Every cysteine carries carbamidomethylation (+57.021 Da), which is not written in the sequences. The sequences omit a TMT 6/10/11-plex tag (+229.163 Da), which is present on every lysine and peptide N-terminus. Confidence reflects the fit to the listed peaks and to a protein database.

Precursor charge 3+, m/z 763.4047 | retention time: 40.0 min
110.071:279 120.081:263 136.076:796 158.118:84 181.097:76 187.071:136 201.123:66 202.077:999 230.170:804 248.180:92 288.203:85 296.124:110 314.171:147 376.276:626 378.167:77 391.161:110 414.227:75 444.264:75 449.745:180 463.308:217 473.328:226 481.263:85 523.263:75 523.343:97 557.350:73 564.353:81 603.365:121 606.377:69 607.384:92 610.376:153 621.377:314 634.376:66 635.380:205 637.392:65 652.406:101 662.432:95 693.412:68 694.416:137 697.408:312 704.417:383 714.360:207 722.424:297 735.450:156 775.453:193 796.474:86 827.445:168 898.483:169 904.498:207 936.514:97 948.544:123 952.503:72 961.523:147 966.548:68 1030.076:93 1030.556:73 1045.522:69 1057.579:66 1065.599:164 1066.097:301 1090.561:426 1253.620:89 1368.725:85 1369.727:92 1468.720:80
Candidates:
1. VDLFAEGEYVDVTGTSK (99%)
Chemical formula: C97[13C]8H164N20[15N]2O34
Calculated monoisotopic mass: 2287.1989 Da
Share of listed intensity explained: 47%
Bond coverage: 14 of 16
Stretches of unproven order: V1-D2, D11-V12
Assignments: {"120.081": "Imm-F", "136.076": "Imm-Y", "230.170": "cleaved tag", "314.171": "internal VDV", "376.276": "y1", "378.167": "internal YVD", "444.264": "b2", "463.308": "y2", "557.350": "b3", "564.353": "y3", "603.365": "y4-18", "621.377": "y4", "704.417": "b4", "722.424": "y5", "775.453": "b5", "904.498": "b6", "936.514": "y7", "961.523": "b7", "1090.561": "b8", "1253.620": "b9"}

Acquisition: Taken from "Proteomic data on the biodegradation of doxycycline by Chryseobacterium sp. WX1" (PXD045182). organism=Chryseobacterium sp. P567. Conditions of this sample: strain: WX1; material: cells; time: 24 h; medium: doxycycline degradation medium. Digestion: trypsin. These are HCD spectra acquired on Orbitrap Exploris 480.